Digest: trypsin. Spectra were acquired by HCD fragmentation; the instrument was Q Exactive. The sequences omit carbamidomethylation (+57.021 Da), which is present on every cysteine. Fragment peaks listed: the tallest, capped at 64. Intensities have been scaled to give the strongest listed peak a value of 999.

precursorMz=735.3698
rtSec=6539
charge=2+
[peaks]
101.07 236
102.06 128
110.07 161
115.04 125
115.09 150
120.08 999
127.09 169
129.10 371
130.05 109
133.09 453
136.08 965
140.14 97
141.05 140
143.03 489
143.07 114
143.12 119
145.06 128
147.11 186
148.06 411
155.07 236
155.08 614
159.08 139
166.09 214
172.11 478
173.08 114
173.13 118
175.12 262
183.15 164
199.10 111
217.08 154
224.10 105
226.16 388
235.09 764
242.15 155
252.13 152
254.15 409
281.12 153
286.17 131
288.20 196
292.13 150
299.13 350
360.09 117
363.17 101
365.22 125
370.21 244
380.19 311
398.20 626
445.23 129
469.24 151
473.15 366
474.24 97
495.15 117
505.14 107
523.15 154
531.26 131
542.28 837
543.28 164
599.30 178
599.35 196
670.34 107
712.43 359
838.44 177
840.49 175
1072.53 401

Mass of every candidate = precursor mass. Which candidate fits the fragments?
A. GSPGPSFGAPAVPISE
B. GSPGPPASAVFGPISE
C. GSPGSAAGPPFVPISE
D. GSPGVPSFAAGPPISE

D, sequence GSPGVPSFAAGPPISE. Matched b and y ions by option: 5 for A, 5 for B, 5 for C and 10 for D.

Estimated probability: 99%
Fragment annotation: 120.08: imm(F), 542.28: y5, 235.09: y2, 398.20: b5, 148.06: y1, 254.15: PGV internal, 1072.53: y11, 299.13: b4, 380.19: b5-18, 370.21: a5, 599.30: y6, 217.08: y2-18, 281.12: b4-18, 252.13: GPP internal, 531.26: PSFAAG internal, 445.23: y4, 145.06: b2, 102.06: imm(E), 365.22: GPPI internal, 130.05: y1-18, 670.34: y7, 224.10: b3-18, 474.24: PSFAA internal